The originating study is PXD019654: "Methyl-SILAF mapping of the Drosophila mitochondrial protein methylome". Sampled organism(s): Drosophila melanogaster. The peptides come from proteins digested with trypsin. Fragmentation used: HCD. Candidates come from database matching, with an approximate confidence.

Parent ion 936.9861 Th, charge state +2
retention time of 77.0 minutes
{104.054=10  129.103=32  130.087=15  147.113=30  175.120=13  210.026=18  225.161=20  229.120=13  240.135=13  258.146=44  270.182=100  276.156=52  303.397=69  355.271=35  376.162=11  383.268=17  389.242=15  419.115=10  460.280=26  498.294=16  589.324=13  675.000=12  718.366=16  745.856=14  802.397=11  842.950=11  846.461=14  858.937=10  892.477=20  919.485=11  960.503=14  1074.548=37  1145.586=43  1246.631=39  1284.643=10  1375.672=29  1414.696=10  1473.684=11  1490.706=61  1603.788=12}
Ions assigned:
270.182	b3
1490.706	y13
276.156	y2
258.146	y2-H2O
1145.586	y10
1246.631	y11
1074.548	y9
355.271	a4
129.103	a2
147.113	y1
1375.672	y12
460.280	y4
383.268	b4
718.366	y6
498.294	b5
130.087	y1-NH3
389.242	y3
960.503	y8
846.461	y7
745.856	y13²⁺
229.120	internal ID
589.324	y5
1603.788	y14
802.397	y14²⁺
1473.684	y13-NH3
858.937	y15²⁺
1284.643	b12
Possible identities:
#1 VGLIDETANNKEEAIEK, 0.99
Mods: none
Monoisotopic mass: 1871.9476 Da
Precursor mass error: +5.3 ppm
Share of listed intensity explained: 76%
Backbone bonds with an ion: 15 of 16
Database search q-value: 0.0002
Source protein: Enoyl-CoA delta isomerase 1, mitochondrial (Dmel\CG4598, Q9VL68)
Position in protein: 196-212
Organism: Drosophila melanogaster